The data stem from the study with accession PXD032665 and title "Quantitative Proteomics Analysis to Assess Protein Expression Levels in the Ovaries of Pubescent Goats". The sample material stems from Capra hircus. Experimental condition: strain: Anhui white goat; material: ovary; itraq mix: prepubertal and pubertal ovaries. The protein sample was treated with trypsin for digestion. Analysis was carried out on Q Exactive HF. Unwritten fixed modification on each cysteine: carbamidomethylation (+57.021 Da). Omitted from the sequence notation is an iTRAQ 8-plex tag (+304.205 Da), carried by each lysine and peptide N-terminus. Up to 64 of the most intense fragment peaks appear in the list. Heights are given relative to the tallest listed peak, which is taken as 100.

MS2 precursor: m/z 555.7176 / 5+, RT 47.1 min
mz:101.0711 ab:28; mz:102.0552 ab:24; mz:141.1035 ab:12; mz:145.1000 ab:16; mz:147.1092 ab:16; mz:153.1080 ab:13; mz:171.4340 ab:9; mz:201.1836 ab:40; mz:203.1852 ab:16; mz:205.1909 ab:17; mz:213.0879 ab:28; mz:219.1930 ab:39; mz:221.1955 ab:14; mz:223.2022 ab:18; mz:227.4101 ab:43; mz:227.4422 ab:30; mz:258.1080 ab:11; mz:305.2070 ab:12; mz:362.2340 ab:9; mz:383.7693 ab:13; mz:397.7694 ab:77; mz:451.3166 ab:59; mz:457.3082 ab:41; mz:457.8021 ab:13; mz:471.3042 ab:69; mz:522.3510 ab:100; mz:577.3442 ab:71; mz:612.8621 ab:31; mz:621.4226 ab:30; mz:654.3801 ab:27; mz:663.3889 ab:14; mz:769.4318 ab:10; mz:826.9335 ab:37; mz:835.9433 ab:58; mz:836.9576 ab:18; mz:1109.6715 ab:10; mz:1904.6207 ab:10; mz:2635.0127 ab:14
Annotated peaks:
101.0711  Q immonium
102.0552  E immonium
213.0879  internal PD
258.1080  internal QE
362.2340  b1
397.7694  b2^2
451.3166  y1
471.3042  b3^2
522.3510  y2
577.3442  b5^2
612.8621  b6^2
621.4226  y3
654.3801  b7-H2O^2
663.3889  b7^2
769.4318  b9-H2O^2
826.9335  b10-H2O^2
835.9433  b10^2
Peptide candidates:
* GKFPDATETDLQELVAK (firm)
Formula: C103[13C]21H204N29[15N]3O38
Theoretical neutral mass: 2773.5630 Da
Matched intensity: 62%
Backbone bonds with an ion: 10 of 16
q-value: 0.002
Precursor neutral mass: 2773.552 Da